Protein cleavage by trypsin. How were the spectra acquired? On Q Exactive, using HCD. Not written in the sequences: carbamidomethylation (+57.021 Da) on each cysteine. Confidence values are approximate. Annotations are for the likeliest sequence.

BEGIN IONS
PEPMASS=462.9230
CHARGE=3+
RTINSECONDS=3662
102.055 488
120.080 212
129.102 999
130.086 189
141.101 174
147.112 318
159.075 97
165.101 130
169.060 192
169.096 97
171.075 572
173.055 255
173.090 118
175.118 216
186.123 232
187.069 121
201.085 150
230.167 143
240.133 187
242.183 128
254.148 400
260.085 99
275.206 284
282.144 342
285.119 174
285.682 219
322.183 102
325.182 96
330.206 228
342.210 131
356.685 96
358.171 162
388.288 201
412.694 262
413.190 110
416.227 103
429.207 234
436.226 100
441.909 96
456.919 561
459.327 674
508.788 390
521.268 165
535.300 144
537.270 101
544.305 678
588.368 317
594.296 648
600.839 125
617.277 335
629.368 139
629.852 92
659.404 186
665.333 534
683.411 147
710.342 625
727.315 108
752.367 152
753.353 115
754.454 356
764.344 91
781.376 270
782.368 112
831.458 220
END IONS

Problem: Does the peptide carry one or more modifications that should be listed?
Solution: No modifications to list.

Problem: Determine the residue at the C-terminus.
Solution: Lysine [K].

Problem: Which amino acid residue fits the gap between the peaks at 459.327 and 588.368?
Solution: Difference 129.041, in line with glutamate (E) (residue mass 129.043).

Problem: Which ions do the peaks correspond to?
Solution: 102.055: a1 | 129.102: y1-H2O | 130.086: y1-NH3 | 147.112: y1 | 159.075: a2 | 169.060: b2-H2O | 173.090: AE-CO internal | 187.069: b2 | 201.085: AE internal | 230.167: y4++ | 242.183: LK internal | 275.206: y2 | 282.144: b3-H2O | 285.682: y5-H2O++ | 330.206: y6++ | 358.171: KND internal | 388.288: y3 | 429.207: AKND internal | 436.226: y8-NH3++ | 456.919: p-H2O+++ | 459.327: y4 | 508.788: y9++ | 535.300: y10-H2O++ | 544.305: y10++ | 588.368: y5 | 659.404: y6 | 710.342: b7-H2O | 781.376: b8-H2O | 782.368: b8-NH3

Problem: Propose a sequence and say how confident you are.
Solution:
1. EGIAKNDAEALKK (confidence 0.99)

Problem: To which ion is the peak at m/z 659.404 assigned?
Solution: m/z 659.404: y6, the last 6 residues (AEALKK), charge 1+.

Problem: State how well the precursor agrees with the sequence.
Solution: We calculate m/z 462.9244, so the error is -3.1 ppm.

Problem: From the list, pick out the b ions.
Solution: b2.